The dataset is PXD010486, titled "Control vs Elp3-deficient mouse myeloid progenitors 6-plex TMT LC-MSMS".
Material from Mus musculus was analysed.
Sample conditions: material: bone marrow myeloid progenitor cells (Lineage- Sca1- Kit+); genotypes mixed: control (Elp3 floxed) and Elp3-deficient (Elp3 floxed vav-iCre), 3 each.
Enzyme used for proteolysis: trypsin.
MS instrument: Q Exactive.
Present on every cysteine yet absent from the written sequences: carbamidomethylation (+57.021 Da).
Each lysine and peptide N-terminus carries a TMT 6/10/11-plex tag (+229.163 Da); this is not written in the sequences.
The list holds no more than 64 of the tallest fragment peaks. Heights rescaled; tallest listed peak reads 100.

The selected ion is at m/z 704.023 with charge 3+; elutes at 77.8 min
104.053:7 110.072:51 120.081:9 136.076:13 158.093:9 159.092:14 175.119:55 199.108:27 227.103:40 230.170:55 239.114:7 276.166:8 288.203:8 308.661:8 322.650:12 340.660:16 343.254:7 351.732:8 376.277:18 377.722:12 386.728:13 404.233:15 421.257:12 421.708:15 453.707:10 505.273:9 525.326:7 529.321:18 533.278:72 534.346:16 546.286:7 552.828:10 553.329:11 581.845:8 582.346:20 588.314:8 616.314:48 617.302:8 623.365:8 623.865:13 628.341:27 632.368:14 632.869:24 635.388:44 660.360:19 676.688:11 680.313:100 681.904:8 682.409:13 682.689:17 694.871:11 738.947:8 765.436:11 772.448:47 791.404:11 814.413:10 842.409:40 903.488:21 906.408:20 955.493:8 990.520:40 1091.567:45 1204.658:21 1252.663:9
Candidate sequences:
- SSEM(+15.99)PELTSMHTLFVR 0.99
PTMs: oxidation on M4 | Chemical formula: C88[13C]4H149N22[15N]O29S2 | Matched intensity: 67% | Bonds covered: 12 of 15 | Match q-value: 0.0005 | Residues whose order the peaks leave open: S1-S2, P5-E6, F14-V15
What each peak is: M immonium (104.053) | H immonium (110.072) | F immonium (120.081) | y1-NH3 (158.093) | y1 (175.119) | internal PE-CO (199.108) | internal PE (227.103) | tag ion (230.170) | internal HT (239.114) | y6-H2O^2 (377.722) | y6^2 (386.728) | b2 (404.233) | y3 (421.257) | b3 (533.278) | y4 (534.346) | y9^2 (546.286) | b4-CH4SO (616.314) | y5 (635.388) | b4 (680.313) | prec-CH4SO^3 (682.689) | y6 (772.448) | b6-CH4SO (842.409) | y7 (903.488) | b6 (906.408) | b7-CH4SO (955.493) | y8 (990.520) | y9 (1091.567) | y10 (1204.658)